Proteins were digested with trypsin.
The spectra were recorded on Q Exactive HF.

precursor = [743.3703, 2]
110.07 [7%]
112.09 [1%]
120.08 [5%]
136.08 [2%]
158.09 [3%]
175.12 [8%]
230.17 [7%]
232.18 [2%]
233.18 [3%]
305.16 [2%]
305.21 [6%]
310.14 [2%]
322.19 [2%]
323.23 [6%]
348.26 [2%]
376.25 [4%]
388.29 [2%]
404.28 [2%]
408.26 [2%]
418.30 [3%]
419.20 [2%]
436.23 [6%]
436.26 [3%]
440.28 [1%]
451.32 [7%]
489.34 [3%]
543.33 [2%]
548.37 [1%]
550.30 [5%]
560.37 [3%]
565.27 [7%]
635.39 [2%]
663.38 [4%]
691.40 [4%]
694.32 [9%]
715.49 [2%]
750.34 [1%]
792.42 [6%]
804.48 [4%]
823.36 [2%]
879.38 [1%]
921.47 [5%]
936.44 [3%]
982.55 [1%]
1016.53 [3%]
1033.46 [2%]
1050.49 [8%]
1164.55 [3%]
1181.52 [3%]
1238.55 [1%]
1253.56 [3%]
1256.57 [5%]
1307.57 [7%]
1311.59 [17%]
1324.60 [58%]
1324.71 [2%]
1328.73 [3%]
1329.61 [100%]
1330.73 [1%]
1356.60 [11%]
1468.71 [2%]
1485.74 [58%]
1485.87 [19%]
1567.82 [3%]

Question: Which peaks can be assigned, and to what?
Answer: 175.12 = y1 +R; 322.19 = y2 +F; 436.23 = y3 +N; 565.27 = y4 +E; 694.32 = y5 +E; 823.36 = y6 +E; 936.44 = y7 +I; 436.26 = b1 +[TMTpro]-M; 550.30 = b2 +N; 663.38 = b3 +I; 792.42 = b4 +E; 921.47 = b5 +E; 1164.55 = b7 +EN; 158.09 = y1-NH3; 305.16 = y2-NH3; 419.20 = y3-NH3; 1033.46 = y8-NH3; 408.26 = a1; 635.39 = a3; 1485.74 = precursor; 112.09 = Imm-R-NH3; 120.08 = Imm-F; 305.21 = whole tag

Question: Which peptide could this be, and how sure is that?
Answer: [TMTpro]-MNIEEENFR
Conf.: confident, 99%

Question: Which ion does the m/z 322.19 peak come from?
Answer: The peak at m/z 322.19 is the ion y2, which here means the last 2 residues (FR), charge 1+.

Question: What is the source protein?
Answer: Zinc finger CCCH domain-containing protein 14 (Zc3h14, Q7TMD5), residues 284 to 292 (other genes whose proteins hold it: 1).

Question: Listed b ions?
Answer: b1, b2, b3, b4, b5 and b7.